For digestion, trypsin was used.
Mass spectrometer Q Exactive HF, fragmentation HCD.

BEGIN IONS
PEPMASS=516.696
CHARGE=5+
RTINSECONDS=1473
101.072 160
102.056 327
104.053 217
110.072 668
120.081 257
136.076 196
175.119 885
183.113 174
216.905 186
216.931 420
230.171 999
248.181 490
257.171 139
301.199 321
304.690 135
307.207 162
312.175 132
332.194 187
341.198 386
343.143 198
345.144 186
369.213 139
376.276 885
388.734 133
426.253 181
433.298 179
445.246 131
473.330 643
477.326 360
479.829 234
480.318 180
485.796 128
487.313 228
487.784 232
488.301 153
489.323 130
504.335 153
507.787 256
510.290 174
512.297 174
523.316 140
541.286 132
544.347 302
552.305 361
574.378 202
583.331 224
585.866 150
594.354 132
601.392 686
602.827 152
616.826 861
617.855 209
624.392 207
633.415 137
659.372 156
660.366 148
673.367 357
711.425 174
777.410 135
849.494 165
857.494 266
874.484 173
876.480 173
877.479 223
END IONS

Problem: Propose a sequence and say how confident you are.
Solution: [+229.1629]-EK[+229.1629]EEEELM[+15.9949]EK[+229.1629]PQK[+229.1629]
Certainty: high, 99%

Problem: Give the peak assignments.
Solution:
376.28 → y1+ +K[+229.1629]
504.34 → y2+ +Q
601.39 → y3+ +P
301.20 → y3++
479.83 → y4++ +K[+229.1629]
544.35 → y5++ +E
487.78 → b4++
552.31 → b5++ +E
616.83 → b6++ +E
673.37 → b7++ +L
660.37 → b10+++ +M[+15.9949]EK[+229.1629]
487.31 → y2-NH3+
101.07 → imm. Q
102.06 → imm. E
104.05 → imm. M
230.17 → intact tag

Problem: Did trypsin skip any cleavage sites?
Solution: Number missed: 1, directly after K2.

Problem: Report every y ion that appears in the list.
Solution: y1, y2, y3, y4 and y5.